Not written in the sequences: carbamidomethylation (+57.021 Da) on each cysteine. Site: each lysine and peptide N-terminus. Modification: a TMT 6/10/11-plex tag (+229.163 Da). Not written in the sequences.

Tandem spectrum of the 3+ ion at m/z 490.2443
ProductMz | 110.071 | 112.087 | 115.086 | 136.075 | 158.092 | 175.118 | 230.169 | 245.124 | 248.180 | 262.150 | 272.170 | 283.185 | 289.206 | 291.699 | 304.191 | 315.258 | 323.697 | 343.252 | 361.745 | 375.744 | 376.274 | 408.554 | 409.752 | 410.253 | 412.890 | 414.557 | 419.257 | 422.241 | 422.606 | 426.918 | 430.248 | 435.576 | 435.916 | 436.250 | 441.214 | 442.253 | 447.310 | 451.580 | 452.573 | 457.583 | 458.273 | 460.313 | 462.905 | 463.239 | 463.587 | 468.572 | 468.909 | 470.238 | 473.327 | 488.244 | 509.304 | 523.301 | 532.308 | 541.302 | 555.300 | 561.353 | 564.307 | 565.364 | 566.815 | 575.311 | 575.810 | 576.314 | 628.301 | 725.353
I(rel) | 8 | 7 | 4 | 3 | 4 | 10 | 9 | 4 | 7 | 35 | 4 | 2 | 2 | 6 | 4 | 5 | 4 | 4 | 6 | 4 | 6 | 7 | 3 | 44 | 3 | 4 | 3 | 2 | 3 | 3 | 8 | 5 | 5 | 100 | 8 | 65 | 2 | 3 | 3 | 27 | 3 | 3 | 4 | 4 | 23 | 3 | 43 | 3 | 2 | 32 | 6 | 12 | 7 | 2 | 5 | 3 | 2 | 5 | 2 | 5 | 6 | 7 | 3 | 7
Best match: LM[Oxidation]RPAS[Phospho]PESR
Reliability: high
PTMs: oxidation on M2 and phosphorylation on S6; Chemical formula: C55[13C]4H103N17[15N]O21PS; Mass error: +0.2 ppm; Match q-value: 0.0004; Protein match: ATPase MORC2 (morc2, Q68EG7); Position in protein: 870-879; Measured neutral mass: 1467.711 Da; Order not fixed by the main ion series: M2-R3, P4-S6, P7-E8
Identified fragments: 112.087 (R-NH3 immonium), 158.092 (y(1)-NH3), 175.118 (y(1)), 230.169 (intact tag), 245.124 (y(2)-NH3), 262.150 (y(2)), 315.258 (a(1)), 323.697 (b(3)^2), 343.252 (b(1)), 442.253 (b(6)-H3PO4^2), 457.583 (prec-H3PO4^3), 468.909 (prec-CH4SO^3), 470.238 (y(4)-H2O), 488.244 (y(4)), 555.300 (b(8)-H3PO4^2), 628.301 (y(6)-H3PO4), 725.353 (y(7)-H3PO4)

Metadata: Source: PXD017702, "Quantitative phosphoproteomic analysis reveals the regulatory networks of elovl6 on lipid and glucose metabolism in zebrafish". The sample under study is from Danio rerio. The study asks how loss of the fatty acid elongase elovl6 rewires lipid and glucose metabolism in zebrafish liver. Livers of wild-type and elovl6 knockout fish (three fish pooled per sample, three samples per genotype) were analysed by transcriptomics, TMT proteomics and TMT phosphoproteomics. These runs are high-pH fractions of one TMT-labelled, phosphopeptide-enriched pool holding both genotypes. Conditions of this sample: material: liver; extract: IMAC phosphopeptide enrichment; tmt mix: wild type and elovl6 knockout livers. Digested with trypsin. Acquisition: HCD on Q Exactive Plus.